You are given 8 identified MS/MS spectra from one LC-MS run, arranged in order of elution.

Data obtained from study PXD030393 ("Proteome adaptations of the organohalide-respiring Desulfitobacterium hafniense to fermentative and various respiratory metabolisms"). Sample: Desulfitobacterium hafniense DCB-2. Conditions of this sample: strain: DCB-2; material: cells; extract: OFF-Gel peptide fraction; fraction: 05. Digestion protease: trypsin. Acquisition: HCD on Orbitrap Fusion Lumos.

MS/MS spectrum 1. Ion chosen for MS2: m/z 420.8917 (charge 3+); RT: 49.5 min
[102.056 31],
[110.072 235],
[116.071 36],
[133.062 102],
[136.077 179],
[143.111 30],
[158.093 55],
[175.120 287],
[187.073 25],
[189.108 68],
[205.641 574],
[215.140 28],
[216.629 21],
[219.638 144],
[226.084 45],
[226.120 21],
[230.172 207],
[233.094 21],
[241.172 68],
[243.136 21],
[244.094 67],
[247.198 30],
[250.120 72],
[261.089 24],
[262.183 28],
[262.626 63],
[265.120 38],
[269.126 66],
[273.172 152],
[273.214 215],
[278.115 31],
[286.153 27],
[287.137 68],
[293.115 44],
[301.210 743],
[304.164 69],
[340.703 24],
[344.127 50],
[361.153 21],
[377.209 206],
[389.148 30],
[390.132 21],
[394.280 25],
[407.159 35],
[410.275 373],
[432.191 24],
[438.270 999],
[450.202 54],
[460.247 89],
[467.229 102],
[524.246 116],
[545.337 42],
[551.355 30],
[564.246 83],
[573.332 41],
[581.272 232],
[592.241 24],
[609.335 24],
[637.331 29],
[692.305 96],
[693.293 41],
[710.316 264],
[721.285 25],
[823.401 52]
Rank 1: (tmt)-AHIENYER, 0.99
Monoisotopic mass: 1259.6461 Da
Precursor error: +5.6 ppm
Intensity explained: 71%
Bond coverage: 7 of 7
Assigned peaks:
102.056  immonium E
110.072  immonium H
136.077  immonium Y
158.093  y1-NH3
175.120  y1
215.140  internal-IE-CO
219.638  b2(2+)
226.084  internal-EN-H2O
230.172  whole tag
243.136  internal-IE
244.094  internal-EN
250.120  internal-NY-CO
265.120  internal-YE-CO
273.214  a1
278.115  internal-NY
286.153  y2-H2O
287.137  y2-NH3
293.115  internal-YE
301.210  b1
304.164  y2
340.703  b4(2+)
389.148  internal-ENY-H2O
407.159  internal-ENY
410.275  a2
438.270  b2
450.202  y3-NH3
467.229  y3
551.355  b3
564.246  y4-NH3
581.272  y4
692.305  y5-H2O
693.293  y5-NH3
710.316  y5
823.401  y6

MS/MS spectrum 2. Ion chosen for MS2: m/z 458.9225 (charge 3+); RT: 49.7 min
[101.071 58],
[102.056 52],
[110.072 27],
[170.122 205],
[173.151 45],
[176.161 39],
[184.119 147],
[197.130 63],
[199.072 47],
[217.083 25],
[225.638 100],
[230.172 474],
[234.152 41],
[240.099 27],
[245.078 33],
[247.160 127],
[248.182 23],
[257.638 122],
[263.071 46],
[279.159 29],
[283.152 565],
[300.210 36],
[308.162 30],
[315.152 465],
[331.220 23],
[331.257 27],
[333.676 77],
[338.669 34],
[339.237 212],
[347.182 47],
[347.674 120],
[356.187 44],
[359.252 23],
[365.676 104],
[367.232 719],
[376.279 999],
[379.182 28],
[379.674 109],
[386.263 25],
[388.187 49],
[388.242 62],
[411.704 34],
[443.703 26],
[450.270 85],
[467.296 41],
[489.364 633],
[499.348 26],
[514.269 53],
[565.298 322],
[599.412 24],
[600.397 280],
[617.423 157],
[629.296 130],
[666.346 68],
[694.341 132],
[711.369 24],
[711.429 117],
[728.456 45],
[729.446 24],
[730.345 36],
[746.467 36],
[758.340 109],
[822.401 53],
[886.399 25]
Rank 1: (tmt)-HM(ox)DEQLK(tmt), 0.99
Monoisotopic mass: 1373.7379 Da
Precursor error: +5.7 ppm
Intensity explained: 71%
Bond coverage: 6 of 6
Assigned peaks:
101.071  immonium Q
102.056  immonium E
110.072  immonium H
184.119  b1(2+)
217.083  internal-DE-CO
230.172  whole tag
245.078  internal-DE
257.638  b2(2+)
263.071  internal-M(ox)D
315.152  b3(2+)
339.237  a1
359.252  y1-NH3
367.232  b1
376.279  y1
379.674  b4(2+)
443.703  b5(2+)
450.270  b2-CH4SO
489.364  y2
514.269  b2
565.298  b3-CH4SO
599.412  y3-H2O
600.397  y3-NH3
617.423  y3
629.296  b3
694.341  b4-CH4SO
728.456  y4-H2O
729.446  y4-NH3
730.345  a4
746.467  y4
758.340  b4
822.401  b5-CH4SO
886.399  b5

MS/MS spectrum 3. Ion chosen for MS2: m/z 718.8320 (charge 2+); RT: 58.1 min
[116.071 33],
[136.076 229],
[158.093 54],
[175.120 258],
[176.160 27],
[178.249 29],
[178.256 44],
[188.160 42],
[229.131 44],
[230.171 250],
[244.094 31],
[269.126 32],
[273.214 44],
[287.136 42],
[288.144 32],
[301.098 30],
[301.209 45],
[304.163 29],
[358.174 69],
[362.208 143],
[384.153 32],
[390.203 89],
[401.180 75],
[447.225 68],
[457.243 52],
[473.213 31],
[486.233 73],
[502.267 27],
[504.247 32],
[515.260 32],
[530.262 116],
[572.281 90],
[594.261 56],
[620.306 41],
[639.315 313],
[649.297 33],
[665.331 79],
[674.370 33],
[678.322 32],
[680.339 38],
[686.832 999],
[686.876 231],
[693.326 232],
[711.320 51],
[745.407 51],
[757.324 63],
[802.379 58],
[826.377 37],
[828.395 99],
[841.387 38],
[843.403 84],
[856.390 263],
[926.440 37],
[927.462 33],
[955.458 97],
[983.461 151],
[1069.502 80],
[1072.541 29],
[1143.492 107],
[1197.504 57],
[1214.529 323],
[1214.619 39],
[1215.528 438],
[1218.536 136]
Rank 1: (tmt)-C(cam)GM(ox)YYVNER, 0.98
Monoisotopic mass: 1435.6427 Da
Precursor error: +4.7 ppm
Intensity explained: 53%
Bond coverage: 6 of 8
Assigned peaks:
136.076  immonium Y
158.093  y1-NH3
175.120  y1
230.171  whole tag
287.136  y2-NH3
304.163  y2
362.208  a1
390.203  b1
401.180  y3-NH3
447.225  b2
530.262  b3-CH4SO
594.261  b3
680.339  y5
686.832  precursor-CH4SO(2+)
693.326  b4-CH4SO
757.324  b4
826.377  y6-NH3
843.403  y6
856.390  b5-CH4SO
926.440  y7-CH4SO
955.458  b6-CH4SO
983.461  y8-CH4SO
1069.502  b7-CH4SO

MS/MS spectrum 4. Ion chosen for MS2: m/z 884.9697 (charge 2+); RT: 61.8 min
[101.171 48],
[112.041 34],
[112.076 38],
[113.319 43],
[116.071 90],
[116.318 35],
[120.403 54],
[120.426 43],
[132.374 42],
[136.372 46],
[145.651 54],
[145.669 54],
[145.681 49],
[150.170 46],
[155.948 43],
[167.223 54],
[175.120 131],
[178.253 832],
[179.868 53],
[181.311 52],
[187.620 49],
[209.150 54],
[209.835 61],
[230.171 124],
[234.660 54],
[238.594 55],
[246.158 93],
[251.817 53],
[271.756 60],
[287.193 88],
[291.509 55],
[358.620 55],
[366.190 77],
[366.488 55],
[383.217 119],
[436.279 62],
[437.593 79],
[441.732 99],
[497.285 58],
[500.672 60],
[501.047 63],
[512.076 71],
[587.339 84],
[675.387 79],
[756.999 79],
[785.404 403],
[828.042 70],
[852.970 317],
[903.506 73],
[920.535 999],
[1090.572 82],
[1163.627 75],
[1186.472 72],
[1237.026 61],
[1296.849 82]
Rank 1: (tmt)-GAGTAM(ox)DPVLVEHAR, 0.90
Monoisotopic mass: 1767.9141 Da
Precursor error: +6.1 ppm
Intensity explained: 44%
Bond coverage: 6 of 14
Assigned peaks:
175.120  y1
230.171  whole tag
246.158  y2
287.193  b1
366.190  y3-NH3
383.217  y3
587.339  b5
675.387  internal-PVLVEH
785.404  b7-CH4SO
852.970  precursor-CH4SO(2+)
903.506  y8-NH3
920.535  y8

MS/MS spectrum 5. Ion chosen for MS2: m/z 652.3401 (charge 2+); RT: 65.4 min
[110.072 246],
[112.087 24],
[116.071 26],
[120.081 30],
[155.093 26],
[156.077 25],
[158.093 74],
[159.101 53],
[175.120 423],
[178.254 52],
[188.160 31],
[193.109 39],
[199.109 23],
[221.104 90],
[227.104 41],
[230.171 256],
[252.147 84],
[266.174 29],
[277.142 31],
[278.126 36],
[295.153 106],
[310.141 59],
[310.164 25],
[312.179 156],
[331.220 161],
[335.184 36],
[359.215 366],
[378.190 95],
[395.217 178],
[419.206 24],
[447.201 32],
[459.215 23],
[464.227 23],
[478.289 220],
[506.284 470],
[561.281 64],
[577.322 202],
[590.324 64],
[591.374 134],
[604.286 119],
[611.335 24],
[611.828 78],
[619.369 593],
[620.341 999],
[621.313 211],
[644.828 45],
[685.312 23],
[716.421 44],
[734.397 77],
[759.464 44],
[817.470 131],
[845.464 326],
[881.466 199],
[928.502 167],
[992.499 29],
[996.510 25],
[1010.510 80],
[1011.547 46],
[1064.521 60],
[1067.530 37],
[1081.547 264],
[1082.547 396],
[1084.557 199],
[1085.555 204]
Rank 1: (tmt)-EFLPEM(ox)HR, 0.99
Monoisotopic mass: 1302.6593 Da
Precursor error: +4.8 ppm
Intensity explained: 68%
Bond coverage: 7 of 7
Assigned peaks:
110.072  immonium H
112.087  immonium R-NH3
120.081  immonium F
158.093  y1-NH3
175.120  y1
199.109  internal-PE-CO
227.104  internal-PE
230.171  whole tag
295.153  y2-NH3
312.179  y2
331.220  a1
359.215  b1
395.217  y3-CH4SO
459.215  y3
464.227  y7-H2O(2+)
478.289  a2
506.284  b2
591.374  a3
619.369  b3
620.341  precursor-CH4SO(2+)
621.313  y5-CH4SO
685.312  y5
716.421  b4
734.397  y6-CH4SO
817.470  a5
845.464  b5
881.466  y7-CH4SO
928.502  b6-CH4SO
992.499  b6

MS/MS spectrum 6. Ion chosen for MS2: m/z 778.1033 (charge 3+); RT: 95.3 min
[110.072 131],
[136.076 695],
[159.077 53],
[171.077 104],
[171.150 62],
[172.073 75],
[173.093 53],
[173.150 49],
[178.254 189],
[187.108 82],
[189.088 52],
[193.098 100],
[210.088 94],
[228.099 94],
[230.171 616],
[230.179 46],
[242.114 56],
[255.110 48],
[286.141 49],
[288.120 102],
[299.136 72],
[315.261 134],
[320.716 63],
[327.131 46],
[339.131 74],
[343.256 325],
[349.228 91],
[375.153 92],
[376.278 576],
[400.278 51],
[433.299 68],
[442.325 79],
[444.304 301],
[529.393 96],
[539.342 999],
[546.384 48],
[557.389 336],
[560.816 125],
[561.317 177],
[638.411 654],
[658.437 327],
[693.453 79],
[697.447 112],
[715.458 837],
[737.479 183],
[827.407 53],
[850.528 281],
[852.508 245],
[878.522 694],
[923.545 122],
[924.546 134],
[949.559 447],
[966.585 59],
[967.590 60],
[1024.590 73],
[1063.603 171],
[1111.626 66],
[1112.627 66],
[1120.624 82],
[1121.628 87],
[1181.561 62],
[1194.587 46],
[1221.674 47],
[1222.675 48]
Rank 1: (tmt)-ITITGYANGTSTADVVYK(tmt), 0.99
Monoisotopic mass: 2331.2728 Da
Precursor error: +6.6 ppm
Intensity explained: 81%
Bond coverage: 17 of 17
Assigned peaks:
136.076  immonium Y
159.077  internal-TG
171.077  internal-TS-H2O
172.073  internal-NG
173.093  internal-TA
189.088  internal-TS
230.171  whole tag
286.141  internal-ADV
288.120  internal-TAD
315.261  a1
343.256  b1
375.153  internal-STAD
376.278  y1
444.304  b2
529.393  a3
539.342  y2
557.389  b3
638.411  y3
658.437  b4
697.447  b5-H2O
715.458  b5
737.479  y4
850.528  a6
852.508  y5
878.522  b6
923.545  y6
924.546  y6 isotope
949.559  b7
1024.590  y7
1063.603  b8
1111.626  y8
1112.627  y8 isotope
1120.624  b9
1121.628  b9 isotope
1221.674  b10
1222.675  b10 isotope

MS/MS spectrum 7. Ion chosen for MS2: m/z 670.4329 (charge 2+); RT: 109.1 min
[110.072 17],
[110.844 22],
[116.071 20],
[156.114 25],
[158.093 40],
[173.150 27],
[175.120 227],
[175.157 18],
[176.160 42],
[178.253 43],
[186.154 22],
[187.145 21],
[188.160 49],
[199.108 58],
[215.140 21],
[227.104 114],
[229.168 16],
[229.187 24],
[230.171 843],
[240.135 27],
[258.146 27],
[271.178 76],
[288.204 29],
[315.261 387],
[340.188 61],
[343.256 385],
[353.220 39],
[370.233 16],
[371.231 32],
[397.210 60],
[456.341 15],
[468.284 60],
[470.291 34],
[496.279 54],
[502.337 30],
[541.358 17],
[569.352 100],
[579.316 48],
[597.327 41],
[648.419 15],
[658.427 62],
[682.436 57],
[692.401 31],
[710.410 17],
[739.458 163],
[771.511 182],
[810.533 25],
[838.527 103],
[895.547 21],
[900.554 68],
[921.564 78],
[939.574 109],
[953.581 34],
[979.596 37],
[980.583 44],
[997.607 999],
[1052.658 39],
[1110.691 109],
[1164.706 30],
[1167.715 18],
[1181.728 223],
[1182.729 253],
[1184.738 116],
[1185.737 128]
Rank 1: (tmt)-LPELGVTILR, 0.99
Monoisotopic mass: 1338.8438 Da
Precursor error: +5.6 ppm
Intensity explained: 75%
Bond coverage: 9 of 9
Assigned peaks:
158.093  y1-NH3
175.120  y1
187.145  internal-TI-CO
199.108  internal-PE-CO
215.140  internal-TI
227.104  internal-PE
230.171  whole tag
240.135  internal-GVT-H2O
258.146  internal-GVT
271.178  y2-NH3
288.204  y2
315.261  a1
340.188  internal-PEL
343.256  b1
371.231  internal-LGVT
397.210  internal-PELG
496.279  internal-PELGV
502.337  y4
541.358  a3
569.352  b3
597.327  internal-PELGVT
658.427  y6
682.436  b4
739.458  b5
771.511  y7
810.533  a6
838.527  b6
900.554  y8
921.564  b7-H2O
939.574  b7
979.596  y9-H2O
980.583  y9-NH3
997.607  y9
1052.658  b8

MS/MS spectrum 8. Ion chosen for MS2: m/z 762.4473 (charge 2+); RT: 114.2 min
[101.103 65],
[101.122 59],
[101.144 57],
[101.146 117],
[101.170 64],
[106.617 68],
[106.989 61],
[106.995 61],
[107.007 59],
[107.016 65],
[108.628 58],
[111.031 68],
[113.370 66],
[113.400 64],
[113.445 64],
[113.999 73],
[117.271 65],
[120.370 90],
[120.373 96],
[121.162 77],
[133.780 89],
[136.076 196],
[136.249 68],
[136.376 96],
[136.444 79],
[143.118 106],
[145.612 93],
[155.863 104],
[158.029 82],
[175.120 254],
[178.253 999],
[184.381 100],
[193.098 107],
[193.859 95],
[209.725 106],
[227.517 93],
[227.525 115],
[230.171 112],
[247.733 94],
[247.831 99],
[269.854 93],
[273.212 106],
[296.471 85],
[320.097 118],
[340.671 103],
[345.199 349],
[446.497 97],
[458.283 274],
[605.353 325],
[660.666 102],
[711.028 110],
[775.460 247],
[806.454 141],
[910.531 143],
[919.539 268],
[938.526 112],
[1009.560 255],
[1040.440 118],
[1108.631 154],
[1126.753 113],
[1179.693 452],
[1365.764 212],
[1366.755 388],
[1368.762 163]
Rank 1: (tmt)-DLFLGYAVAGLR, 0.99
Monoisotopic mass: 1522.8711 Da
Precursor error: +5.9 ppm
Intensity explained: 36%
Bond coverage: 9 of 11
Assigned peaks:
136.076  immonium Y
175.120  y1
230.171  whole tag
345.199  b1
458.283  b2
605.353  b3
775.460  b5
806.454  y8
910.531  a6
919.539  y9
938.526  b6
1009.560  b7
1108.631  b8
1179.693  y11